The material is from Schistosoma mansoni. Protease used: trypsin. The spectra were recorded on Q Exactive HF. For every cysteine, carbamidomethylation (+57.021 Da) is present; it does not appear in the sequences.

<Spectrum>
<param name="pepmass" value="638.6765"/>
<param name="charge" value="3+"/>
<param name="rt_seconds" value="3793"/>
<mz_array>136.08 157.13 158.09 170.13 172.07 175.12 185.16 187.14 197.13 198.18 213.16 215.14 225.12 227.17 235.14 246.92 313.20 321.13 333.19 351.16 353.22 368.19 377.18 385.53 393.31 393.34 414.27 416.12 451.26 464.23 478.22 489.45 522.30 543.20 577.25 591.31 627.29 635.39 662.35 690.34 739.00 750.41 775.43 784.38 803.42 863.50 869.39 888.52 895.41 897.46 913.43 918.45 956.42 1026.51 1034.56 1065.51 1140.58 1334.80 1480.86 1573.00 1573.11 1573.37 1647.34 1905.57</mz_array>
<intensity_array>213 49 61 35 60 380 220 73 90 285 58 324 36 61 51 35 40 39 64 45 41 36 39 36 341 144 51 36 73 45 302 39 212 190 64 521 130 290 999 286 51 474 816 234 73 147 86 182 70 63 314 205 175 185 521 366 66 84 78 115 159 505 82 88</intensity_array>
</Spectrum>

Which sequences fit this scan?
EIKPSENDLLIAITSDR - secure, 99%

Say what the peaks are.
y(1) at 175.12; y(3) at 377.18; y(4) at 478.22; y(5) at 591.31; y(6) at 662.35; y(7) at 775.43; y(8) at 888.52; b(8) at 913.43; b(9) at 1026.51; y(1)-17 at 158.09; b(2)-18 at 225.12; b(3)-18 at 353.22; b(8)-18 at 895.41; a(2) at 215.14; int(PSEND) at 543.20

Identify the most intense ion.
The peak at m/z 662.35 belongs to y(6), i.e. the last 6 residues (AITSDR), charge 1+.

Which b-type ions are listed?
b8 and b9.